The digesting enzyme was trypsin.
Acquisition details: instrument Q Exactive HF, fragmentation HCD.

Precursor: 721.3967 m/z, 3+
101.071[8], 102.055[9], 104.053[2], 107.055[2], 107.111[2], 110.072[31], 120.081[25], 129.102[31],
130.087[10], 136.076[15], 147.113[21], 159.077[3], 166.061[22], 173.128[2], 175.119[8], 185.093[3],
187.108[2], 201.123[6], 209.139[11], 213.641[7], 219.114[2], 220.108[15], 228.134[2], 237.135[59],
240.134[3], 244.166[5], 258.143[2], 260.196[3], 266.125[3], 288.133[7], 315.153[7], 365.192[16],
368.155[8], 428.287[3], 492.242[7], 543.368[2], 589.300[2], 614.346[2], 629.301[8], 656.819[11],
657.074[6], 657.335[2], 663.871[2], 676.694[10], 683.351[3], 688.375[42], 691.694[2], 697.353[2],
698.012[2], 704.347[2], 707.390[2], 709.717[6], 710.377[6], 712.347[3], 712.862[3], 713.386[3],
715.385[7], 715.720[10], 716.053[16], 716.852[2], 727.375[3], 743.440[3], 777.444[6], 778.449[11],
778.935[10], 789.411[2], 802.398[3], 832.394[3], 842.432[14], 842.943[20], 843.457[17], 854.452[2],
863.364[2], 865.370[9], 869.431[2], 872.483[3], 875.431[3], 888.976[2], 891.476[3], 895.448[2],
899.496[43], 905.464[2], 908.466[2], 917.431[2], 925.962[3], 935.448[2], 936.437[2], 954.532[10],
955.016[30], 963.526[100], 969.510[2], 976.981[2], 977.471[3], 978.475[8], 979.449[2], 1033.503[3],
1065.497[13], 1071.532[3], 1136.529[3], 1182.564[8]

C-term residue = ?
The residue is arginine (R).

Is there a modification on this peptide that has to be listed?
No modifications to list.

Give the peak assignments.
- 101.071: imm Q
- 102.055: imm E
- 110.072: imm H
- 175.119: y1
- 209.139: a2
- 237.135: b2
- 266.125: int HQ
- 365.192: b3
- 543.368: y5
- 589.300: b10^2
- 663.871: y12^2
- 688.375: y18^3
- 710.377: b12^2
- 715.385: parent-H2O^3
- 715.720: parent-NH3^3
- 716.053: parent-NH3^3 isotope
- 743.440: y7
- 842.943: y15^2
- 872.483: y8
- 899.496: y16^2
- 954.532: y17-H2O^2
- 955.016: y17-NH3^2
- 963.526: y17^2

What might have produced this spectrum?
VHQLETQNRALEAELAALR, firm, 99%